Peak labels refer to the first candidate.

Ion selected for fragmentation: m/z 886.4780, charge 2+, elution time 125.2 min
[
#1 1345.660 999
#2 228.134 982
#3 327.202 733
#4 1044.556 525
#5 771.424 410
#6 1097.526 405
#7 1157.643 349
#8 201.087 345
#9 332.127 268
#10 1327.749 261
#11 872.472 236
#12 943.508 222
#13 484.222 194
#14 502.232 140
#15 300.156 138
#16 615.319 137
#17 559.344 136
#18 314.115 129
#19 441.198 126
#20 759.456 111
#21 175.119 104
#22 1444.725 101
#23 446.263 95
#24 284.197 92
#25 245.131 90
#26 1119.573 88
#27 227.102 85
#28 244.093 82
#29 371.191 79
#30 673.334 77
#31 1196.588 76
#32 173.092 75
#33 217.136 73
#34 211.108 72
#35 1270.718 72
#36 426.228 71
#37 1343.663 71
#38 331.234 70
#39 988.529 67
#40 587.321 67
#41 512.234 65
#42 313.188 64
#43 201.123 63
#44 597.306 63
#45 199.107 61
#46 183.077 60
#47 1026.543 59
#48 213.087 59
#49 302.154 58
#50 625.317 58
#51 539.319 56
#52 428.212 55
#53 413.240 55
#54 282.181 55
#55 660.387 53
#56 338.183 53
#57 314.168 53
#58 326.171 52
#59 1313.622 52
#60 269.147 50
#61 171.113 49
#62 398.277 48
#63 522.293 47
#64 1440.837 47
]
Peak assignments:
331.234 y3
446.263 y4
559.344 y5
771.424 y7
872.472 y8
943.508 y9
1044.556 y10
1157.643 y11
1270.718 y12
1327.749 y13
1440.837 y14
201.087 b2
332.127 b3
502.232 b5
615.319 b6
1026.543 y10-H2O
183.077 b2-H2O
314.115 b3-H2O
484.222 b5-H2O
597.306 b6-H2O
173.092 a2
587.321 a6
284.197 LGL internal
300.156 LDA internal
302.154 MLG internal
326.171 PDL internal
371.191 TATP internal
413.240 LDAL internal
441.198 PDLD internal
512.234 PDLDA internal
625.317 PDLDAL internal
First choice: EAMLGLITATPDLDALK (prob. 0.99)
Theoretical neutral mass: 1770.9437 Da
Mass error: -1.3 ppm
Matched intensity: 48%
Bond coverage: 12 of 16
Organism: Ruegeria pomeroyi
Observed mass: 1770.941 Da
Probable second peptide in the scan: INVVPEMNDVMGLAIR, charge 2, m/z 885.97; its peaks: y1 175.119, b2 228.134, b3 327.202, y6 660.387, y7 759.456, y9 988.529, y12 1345.660, y13 1444.725

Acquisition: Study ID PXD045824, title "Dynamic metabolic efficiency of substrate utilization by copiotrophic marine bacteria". Species in the dataset: Alteromonas macleodii and Ruegeria pomeroyi DSS-3. The sample: strain: DSS-3; material: cells; medium: acetate. Cleavage enzyme: trypsin. MS instrument: Orbitrap Fusion.